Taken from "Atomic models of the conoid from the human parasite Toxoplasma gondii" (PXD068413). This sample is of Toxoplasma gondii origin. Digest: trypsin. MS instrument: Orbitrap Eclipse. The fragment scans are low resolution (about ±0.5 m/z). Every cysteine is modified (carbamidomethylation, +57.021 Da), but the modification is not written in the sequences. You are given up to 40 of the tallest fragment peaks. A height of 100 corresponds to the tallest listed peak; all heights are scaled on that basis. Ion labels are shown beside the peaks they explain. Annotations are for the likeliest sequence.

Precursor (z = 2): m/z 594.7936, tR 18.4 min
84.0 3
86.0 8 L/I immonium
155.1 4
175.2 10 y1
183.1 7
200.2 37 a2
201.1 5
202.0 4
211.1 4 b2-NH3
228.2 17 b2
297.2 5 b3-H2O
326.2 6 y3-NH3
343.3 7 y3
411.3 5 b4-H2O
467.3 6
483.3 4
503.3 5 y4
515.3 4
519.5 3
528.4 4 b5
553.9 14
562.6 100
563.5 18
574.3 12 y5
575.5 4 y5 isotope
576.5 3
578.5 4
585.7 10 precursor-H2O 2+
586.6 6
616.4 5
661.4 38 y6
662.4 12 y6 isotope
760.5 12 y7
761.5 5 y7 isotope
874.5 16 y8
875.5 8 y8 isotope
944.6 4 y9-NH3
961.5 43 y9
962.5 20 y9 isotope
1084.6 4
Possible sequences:
* NLSNVSACPAR - near certain
PTMs: only the fixed ones; Share of listed intensity explained: 60%; Backbone bonds with an ion: 8 of 10; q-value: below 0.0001; Measured neutral mass: 1187.573 Da; Order not fixed by the main ion series: N1-L2, P9-A10